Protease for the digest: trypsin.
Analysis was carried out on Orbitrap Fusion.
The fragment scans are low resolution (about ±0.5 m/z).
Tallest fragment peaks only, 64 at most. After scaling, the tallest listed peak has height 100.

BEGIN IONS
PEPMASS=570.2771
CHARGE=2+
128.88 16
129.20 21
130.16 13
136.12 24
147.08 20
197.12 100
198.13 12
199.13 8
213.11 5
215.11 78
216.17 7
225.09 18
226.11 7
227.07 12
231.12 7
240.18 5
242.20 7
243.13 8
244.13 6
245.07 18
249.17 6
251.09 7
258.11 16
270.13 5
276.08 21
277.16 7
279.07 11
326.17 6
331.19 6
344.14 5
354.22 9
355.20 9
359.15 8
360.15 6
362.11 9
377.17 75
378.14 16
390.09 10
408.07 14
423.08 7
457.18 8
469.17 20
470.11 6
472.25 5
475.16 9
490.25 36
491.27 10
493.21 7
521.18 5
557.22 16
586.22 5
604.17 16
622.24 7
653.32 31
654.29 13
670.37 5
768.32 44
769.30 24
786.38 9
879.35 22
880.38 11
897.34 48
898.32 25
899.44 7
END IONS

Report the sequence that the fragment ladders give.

With a charge of 2+, the precursor at m/z 570.2771 amounts to 1138.540 Da as a neutral molecule.

y ions in order from the C-terminus, measured from water plus a proton (19.018):
y1 147.08: +128.06 = K/Q
y2 276.08: +129.00 = E
y3 377.17: +101.09 = T
y4 490.25: +113.08 = L/I
y5 653.32: +163.07 = Y
y6 768.32: +115.00 = D
y7 897.34: +129.02 = E
Step from the last y ion to MH+: 242.21 = a gap that may be E + L/I, or K/Q + N (this step gives no order)

Result: [gap 242.21]EDYLTE(K/Q), incomplete where a mass is shown. Mass does not tell L from I, so L stands for either.

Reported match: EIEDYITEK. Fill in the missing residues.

- EI: calculated 242.127, observed 242.21
The whole peptide comes to 1138.539 Da, against 1138.540 measured.

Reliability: secure
Assigned peaks:
136.12: immonium Y
147.08: y1+
215.11: a2+
225.09: b2-H2O+
243.13: b2+
258.11: y2-H2O+
276.08: y2+
344.14: a3+
354.22: b3-H2O+
359.15: y3-H2O+
377.17: y3+
378.14: y3+ 13C
469.17: b4-H2O+
470.11: b4-H2O+ 13C
472.25: y4-H2O+
490.25: y4+
491.27: y4+ 13C
622.24: a5+
653.32: y5+
654.29: y5+ 13C
768.32: y6+
769.30: y6+ 13C
879.35: y7-H2O+
897.34: y7+
898.32: y7+ 13C